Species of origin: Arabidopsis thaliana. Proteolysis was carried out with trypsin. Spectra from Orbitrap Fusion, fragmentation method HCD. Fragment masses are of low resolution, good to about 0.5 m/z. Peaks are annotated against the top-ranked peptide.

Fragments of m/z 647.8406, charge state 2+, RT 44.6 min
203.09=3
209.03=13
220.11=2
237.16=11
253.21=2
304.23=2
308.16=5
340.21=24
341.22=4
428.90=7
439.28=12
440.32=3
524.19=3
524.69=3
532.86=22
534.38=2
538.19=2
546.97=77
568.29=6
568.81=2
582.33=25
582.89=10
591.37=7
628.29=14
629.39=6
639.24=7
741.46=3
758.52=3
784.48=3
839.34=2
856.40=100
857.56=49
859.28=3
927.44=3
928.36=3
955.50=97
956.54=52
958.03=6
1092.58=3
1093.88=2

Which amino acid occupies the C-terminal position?
Leucine or isoleucine, written L/I.

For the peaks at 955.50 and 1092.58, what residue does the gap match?
The two peaks differ by 137.08; this matches histidine (H), residue mass 137.06.

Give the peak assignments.
203.09: y_2, 340.21: y_3, 439.28: y_4, 591.37: y_10++, 628.29: b_5, 741.46: b_6, 856.40: b_7, 955.50: b_8, 1092.58: b_9, 546.97: b_9++, 253.21: b_2-NH3, 839.34: b_7-NH3, 927.44: a_8, 582.33: b_10++ or y_10-H2O++, 440.32: y_4 13C, 629.39: b_5 13C, 857.56: b_7 13C, 956.54: b_8 13C

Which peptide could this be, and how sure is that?
LRENDLDVHAL
Est. probability: 0.99

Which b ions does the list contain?
b5, b6, b7, b8 and b9.

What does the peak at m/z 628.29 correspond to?
m/z 628.29 = b_5; the first 5 residues (LREND), charge 1+.

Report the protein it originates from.
26S proteasome non-ATPase regulatory subunit 7 homolog A (RPN8A, O24412), residues 108 to 118; number of other genes with the same peptide: 5.